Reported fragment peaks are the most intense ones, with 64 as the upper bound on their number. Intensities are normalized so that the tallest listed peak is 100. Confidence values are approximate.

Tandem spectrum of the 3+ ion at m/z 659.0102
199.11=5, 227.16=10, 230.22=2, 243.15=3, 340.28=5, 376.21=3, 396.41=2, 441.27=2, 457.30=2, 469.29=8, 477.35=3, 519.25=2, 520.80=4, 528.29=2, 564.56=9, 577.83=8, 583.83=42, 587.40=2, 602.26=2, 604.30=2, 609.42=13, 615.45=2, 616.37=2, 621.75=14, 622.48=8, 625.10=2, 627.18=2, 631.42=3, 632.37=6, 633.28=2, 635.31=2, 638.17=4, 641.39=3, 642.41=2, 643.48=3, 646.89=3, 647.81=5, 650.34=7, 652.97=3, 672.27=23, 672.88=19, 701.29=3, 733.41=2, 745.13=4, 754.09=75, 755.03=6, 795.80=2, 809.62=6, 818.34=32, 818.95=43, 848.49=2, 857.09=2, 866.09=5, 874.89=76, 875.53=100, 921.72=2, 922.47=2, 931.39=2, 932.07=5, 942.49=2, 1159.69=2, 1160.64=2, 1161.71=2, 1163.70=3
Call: LLLEYTDSSYEEK[TMT6plex]R
How sure: 99%
Runners-up: none found
Elemental formula: C85[13C]4H140N19[15N]O30; Precursor mass error: -3.1 ppm; Bonds covered: 9 of 13; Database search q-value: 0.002; Precursor neutral mass: 1974.009 Da; Order taken from the database: Y10-R14
What each peak is: 199.11 a2, 227.16 b2, 340.28 b3, 469.29 b4, 477.35 y5²⁺, 520.80 y6²⁺, 564.56 y7²⁺, 583.83 y12³⁺, 621.75 y8²⁺ or y13³⁺, 632.37 b5, 633.28 b5 M+1, 643.48 y3-H2O, 672.27 y9²⁺, 733.41 b6, 754.09 y10²⁺, 818.34 y11²⁺, 848.49 b7, 874.89 y12²⁺, 931.39 y13²⁺

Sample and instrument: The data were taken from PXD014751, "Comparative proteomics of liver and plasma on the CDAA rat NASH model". The sample was obtained from Rattus norvegicus. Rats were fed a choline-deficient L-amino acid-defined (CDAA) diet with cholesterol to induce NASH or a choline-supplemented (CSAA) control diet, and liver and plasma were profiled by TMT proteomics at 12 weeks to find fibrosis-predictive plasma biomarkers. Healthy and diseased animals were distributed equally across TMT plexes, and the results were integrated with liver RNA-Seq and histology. Conditions of this sample: strain: Han Wistar (RjHan:WI); time: 12 weeks on diet; diet: CDAA and CSAA animals mixed in one TMT plex. Digest: trypsin. Measured on Orbitrap Fusion Lumos (CID). Low-resolution MS/MS; allow 0.5 m/z on fragment masses.